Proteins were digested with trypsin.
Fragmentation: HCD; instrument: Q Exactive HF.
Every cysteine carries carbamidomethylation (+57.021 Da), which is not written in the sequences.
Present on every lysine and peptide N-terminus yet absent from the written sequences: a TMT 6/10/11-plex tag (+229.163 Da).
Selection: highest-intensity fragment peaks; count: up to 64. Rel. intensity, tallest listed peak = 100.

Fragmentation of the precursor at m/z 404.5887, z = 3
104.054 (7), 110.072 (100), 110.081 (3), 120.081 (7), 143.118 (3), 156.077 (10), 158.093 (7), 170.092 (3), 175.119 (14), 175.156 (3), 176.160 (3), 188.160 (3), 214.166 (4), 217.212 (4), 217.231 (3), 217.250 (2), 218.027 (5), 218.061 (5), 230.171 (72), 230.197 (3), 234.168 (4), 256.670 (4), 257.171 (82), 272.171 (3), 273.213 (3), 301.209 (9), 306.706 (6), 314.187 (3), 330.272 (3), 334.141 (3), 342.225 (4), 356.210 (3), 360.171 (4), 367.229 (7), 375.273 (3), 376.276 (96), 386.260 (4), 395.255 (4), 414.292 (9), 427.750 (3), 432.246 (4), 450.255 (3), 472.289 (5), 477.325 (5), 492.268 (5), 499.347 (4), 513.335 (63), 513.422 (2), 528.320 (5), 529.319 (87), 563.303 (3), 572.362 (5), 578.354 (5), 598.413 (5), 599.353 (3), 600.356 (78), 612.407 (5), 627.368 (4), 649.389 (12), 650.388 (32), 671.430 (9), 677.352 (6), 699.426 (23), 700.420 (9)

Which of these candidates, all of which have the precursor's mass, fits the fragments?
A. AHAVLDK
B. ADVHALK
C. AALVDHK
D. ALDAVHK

ALDAVHK, choice D. A count of matched b and y ions gives 2 for A, 2 for B, 5 for C and 11 for D.

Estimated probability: 0.98
Identified fragments: 110.072 is imm. H, 230.171 is whole tag, 257.171 is y2²⁺, 273.213 is a1, 301.209 is b1, 306.706 is y3²⁺, 342.225 is y4²⁺, 376.276 is y1, 414.292 is b2, 513.335 is y2, 529.319 is b3, 572.362 is a4, 600.356 is b4, 612.407 is y3, 671.430 is a5, 699.426 is b5